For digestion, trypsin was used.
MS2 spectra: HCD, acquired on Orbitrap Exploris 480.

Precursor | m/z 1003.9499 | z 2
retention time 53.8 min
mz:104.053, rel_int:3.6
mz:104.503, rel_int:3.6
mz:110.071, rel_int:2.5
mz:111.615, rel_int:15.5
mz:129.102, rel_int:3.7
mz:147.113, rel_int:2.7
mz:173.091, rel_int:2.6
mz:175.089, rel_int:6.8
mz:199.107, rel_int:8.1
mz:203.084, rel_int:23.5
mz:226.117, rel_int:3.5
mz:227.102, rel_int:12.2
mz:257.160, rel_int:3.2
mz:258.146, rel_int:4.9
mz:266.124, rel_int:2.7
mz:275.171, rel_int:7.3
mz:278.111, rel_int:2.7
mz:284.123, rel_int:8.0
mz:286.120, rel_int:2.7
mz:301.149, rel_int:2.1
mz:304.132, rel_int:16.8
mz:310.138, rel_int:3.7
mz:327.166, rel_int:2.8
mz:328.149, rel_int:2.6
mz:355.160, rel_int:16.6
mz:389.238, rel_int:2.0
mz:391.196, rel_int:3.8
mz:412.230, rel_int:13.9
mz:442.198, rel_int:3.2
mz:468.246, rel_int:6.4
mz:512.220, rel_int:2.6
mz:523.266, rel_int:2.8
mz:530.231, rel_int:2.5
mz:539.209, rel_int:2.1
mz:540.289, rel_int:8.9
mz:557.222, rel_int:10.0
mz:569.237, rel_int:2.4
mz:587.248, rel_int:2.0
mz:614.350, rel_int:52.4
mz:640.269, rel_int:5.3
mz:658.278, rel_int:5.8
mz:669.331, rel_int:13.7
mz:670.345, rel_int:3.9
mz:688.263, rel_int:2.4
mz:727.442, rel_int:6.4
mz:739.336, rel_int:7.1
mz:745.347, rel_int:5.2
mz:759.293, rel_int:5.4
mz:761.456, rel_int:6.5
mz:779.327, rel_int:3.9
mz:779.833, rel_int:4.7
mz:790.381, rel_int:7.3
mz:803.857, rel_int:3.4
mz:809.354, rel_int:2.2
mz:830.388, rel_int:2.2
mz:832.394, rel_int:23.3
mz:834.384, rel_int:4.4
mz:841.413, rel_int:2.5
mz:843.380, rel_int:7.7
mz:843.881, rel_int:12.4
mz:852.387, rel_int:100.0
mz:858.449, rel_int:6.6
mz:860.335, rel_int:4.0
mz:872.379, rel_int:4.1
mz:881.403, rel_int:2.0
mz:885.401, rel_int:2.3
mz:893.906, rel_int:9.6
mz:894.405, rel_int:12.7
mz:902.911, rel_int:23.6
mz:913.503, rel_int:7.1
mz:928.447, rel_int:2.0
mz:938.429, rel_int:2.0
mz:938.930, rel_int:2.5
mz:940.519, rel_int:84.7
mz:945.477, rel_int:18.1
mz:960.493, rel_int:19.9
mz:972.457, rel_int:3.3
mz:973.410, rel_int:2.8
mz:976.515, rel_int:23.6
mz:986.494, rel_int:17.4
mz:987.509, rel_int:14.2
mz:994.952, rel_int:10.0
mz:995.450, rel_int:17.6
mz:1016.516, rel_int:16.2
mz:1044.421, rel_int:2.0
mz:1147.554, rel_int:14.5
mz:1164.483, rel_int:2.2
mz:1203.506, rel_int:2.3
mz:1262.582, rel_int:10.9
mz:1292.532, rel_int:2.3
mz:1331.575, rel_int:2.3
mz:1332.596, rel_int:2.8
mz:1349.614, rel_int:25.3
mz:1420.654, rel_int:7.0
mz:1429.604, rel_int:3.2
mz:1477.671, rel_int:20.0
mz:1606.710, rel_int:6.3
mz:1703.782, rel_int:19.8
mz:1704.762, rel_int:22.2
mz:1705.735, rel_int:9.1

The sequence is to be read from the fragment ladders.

The precursor at m/z 1003.9499, charge 2+, has a neutral mass of 2005.885 Da.

The y series is read from the C-terminus and starts from water plus a proton (19.018):
y1 147.113: +128.095 = K
y2 275.171: +128.058 = Q
y3 412.230: +137.059 = H
y4 540.289: +128.059 = Q
y5 669.331: +129.042 = E
y6 832.394: +163.063 = Y
y7 945.477: +113.083 = L/I
y8 1016.516: +71.039 = A
y9 1147.554: +131.038 = M
y10 1262.582: +115.028 = D
y11 1349.614: +87.032 = S
y12 1420.654: +71.040 = A
y13 1477.671: +57.017 = G
y14 1606.710: +129.039 = E
Interval from the last y ion to the full peptide (MH+): 400.18 = a gap (residues unknown)

Beginning at a proton (1.007), read the b ions from the N-terminus:
b2 203.084: +202.077 = tentatively A + M, or D + S, or T + T, order unknown
b3 304.132: +101.048 = T
b5 530.231: +226.099 = tentatively E + P, order unknown
b6 587.248: +57.017 = G

Joining the ladders at b 304.132 and y 1606.710: 97.06 = P

Result: <202.077>TPEGASDMALYEQHQK, incomplete where a mass is shown. I and L are not distinguished.

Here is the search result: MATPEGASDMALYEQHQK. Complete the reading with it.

202.077: MA, 202.078 by calculation
Calculated mass 2005.887 Da; observed 2005.885 Da.

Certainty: near certain
Interpreted peaks:
m/z 147.11: y1
m/z 275.17: y2
m/z 412.23: y3
m/z 540.29: y4
m/z 669.33: y5
m/z 832.39: y6
m/z 945.48: y7
m/z 1016.52: y8
m/z 1147.55: y9
m/z 1262.58: y10
m/z 1349.61: y11
m/z 1420.65: y12
m/z 1477.67: y13
m/z 739.34: y13++
m/z 1606.71: y14
m/z 803.86: y14++
m/z 852.39: y15++
m/z 902.91: y16++
m/z 938.43: y17++
m/z 203.08: b2
m/z 304.13: b3
m/z 530.23: b5
m/z 587.25: b6
m/z 129.10: y1-H2O
m/z 257.16: y2-H2O
m/z 258.15: y2-NH3
m/z 523.27: y4-NH3
m/z 928.45: y7-NH3
m/z 1332.60: y11-NH3
m/z 843.38: y15-H2O++
m/z 843.88: y15-NH3++
m/z 893.91: y16-H2O++
m/z 894.41: y16-NH3++
m/z 286.12: b3-H2O
m/z 512.22: b5-H2O
m/z 569.24: b6-H2O
m/z 640.27: b7-H2O
m/z 175.09: a2
m/z 994.95: precursor-H2O++
m/z 173.09: internal-AT
m/z 199.11: internal-TP
m/z 227.10: internal-PE
m/z 266.12: internal-QH
m/z 284.12: internal-PEG
m/z 310.14: internal-TPE-H2O
m/z 328.15: internal-TPE
m/z 355.16: internal-PEGA
m/z 557.22: internal-PEGASD
m/z 104.05: imm(M)
m/z 110.07: imm(H)
m/z 938.93: y17++ isotope
m/z 995.45: precursor-H2O++ isotope